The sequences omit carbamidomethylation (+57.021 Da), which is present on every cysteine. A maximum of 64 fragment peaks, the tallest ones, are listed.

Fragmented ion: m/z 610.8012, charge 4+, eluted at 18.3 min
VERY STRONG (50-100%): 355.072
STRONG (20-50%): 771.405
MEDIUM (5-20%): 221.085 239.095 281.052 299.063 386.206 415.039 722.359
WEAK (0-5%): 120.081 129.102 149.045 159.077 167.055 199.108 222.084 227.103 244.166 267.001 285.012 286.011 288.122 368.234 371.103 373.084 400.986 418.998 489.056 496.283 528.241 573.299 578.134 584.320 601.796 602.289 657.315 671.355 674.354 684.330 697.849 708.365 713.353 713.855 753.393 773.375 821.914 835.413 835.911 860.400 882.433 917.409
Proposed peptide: TGENKGWSGPKPGFPEPTNNTPK - 90%
Calculated monoisotopic mass: 2439.1819 Da
Precursor error: -2.5 ppm
Explained intensity: 28%
Cleavages seen: 10 of 22
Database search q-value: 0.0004
Protein match: Double-stranded RNA-binding protein Staufen homolog 2 (STAU2, Q9NUL3)
Species: Homo sapiens
Order taken from the database: T1-G2, N4-W7, P10-F14, P15-E16, N19-T21, P22-K23
Matched peaks: imm(F) at 120.08; y1-H2O at 129.10; b2 at 159.08; y2 at 244.17; b3 at 288.12; y7^2 at 386.21; internal PTNNT at 528.24; y5 at 573.30; y6-NH3 at 657.32; y6 at 674.35; b14-H2O^2 at 713.35; b14-NH3^2 at 713.86; b14^2 at 722.36; y7-H2O at 753.39; y7 at 771.41; b7 at 773.38; b16^2 at 835.41; b16^2 13C at 835.91; b8 at 860.40; y8-H2O at 882.43; b9 at 917.41

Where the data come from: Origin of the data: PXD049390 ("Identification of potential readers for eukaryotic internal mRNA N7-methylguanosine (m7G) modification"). Derived from Homo sapiens. The study looks for proteins that preferentially bind internal N7-methylguanosine (m7G) in mRNA. Biotinylated in vitro transcribed RNA probes carrying unmodified G or m7G were incubated with HepG2 cell lysate, and the streptavidin pull-downs were analysed by gel-fractionated protein mass spectrometry, one sample per probe split into 10 gel bands. Experimental condition: strain: HepG2; material: cell lysate; extract: biotinylated RNA probe streptavidin pull-down; fraction: gel band 05. For digestion, trypsin was used. Which instrument? Orbitrap Fusion Lumos.